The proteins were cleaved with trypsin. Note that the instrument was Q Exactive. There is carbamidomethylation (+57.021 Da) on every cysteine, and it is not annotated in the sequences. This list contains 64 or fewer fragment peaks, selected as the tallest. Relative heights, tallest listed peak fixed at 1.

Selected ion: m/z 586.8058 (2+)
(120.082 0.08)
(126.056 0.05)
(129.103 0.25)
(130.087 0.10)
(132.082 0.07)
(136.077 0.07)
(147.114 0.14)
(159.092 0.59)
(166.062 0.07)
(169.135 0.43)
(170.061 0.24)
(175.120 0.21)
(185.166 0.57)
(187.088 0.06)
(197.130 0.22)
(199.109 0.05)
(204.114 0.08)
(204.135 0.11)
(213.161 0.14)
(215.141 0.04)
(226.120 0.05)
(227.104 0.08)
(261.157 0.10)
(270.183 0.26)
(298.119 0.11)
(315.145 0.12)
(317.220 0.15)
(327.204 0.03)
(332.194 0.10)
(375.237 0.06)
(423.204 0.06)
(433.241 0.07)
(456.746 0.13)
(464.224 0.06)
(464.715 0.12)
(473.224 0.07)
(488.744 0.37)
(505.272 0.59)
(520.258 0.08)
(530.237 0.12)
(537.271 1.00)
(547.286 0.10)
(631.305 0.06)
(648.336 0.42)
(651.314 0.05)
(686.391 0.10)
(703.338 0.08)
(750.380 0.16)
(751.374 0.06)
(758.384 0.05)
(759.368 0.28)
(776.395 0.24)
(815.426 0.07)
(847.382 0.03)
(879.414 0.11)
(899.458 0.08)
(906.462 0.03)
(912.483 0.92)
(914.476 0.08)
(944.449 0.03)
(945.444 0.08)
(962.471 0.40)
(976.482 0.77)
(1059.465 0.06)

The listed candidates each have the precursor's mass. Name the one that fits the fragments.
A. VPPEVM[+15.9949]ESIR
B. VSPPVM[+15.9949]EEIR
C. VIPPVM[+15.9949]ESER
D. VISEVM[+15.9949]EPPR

A, peptide VPPEVM[+15.9949]ESIR. How many b and y ions match? 8 for A, 2 for B, 3 for C and 3 for D.

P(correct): 99%
Interpreted peaks: 175.120 y1+, 375.237 y3+, 651.314 y5+, 750.380 y6+, 976.482 y8+, 488.744 y8++, 537.271 y9++, 197.130 b2+, 686.391 y6-CH4SO+, 815.426 y7-CH4SO+, 912.483 y8-CH4SO+, 456.746 y8-CH4SO++, 505.272 y9-CH4SO++, 169.135 a2+